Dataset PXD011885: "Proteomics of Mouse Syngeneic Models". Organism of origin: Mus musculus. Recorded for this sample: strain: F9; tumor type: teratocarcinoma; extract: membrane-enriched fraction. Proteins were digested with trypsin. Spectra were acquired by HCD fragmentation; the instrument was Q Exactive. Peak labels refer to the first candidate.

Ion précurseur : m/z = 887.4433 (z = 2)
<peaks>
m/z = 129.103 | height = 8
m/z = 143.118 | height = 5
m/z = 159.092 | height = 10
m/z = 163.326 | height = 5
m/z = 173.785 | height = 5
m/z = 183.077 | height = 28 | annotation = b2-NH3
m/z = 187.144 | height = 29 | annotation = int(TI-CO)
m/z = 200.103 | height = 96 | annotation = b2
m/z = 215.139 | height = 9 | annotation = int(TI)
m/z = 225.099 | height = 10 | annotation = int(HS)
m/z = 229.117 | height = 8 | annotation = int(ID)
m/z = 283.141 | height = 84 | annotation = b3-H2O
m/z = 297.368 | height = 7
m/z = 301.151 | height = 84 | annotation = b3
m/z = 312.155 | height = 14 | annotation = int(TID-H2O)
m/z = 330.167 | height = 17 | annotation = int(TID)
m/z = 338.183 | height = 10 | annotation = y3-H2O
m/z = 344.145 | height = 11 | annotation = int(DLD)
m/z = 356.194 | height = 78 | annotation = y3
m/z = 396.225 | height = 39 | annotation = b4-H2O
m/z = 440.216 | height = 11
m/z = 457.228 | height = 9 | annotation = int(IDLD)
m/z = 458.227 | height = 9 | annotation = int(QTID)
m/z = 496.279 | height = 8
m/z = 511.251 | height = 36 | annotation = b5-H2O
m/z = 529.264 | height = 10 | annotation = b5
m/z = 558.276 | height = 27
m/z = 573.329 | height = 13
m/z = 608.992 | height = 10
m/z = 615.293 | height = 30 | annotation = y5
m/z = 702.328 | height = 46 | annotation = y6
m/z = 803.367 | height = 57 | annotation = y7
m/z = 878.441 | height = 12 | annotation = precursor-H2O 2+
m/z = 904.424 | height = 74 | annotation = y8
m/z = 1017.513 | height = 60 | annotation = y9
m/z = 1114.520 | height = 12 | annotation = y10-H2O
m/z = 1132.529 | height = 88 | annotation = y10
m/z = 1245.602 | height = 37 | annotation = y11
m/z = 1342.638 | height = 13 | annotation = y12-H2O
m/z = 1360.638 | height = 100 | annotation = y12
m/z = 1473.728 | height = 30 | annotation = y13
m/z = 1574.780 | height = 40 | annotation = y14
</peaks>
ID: AQTIDLDLTTSC(+57.02)VHSI
Assignment confidence: 0.99
Molecular formula: C74H124N20O28S; Calculated monoisotopic mass: 1772.8615 Da; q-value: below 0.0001; From protein: Cationic amino acid transporter 3 (Slc7a3, P70423); Residues: 603-618; Species: Mus musculus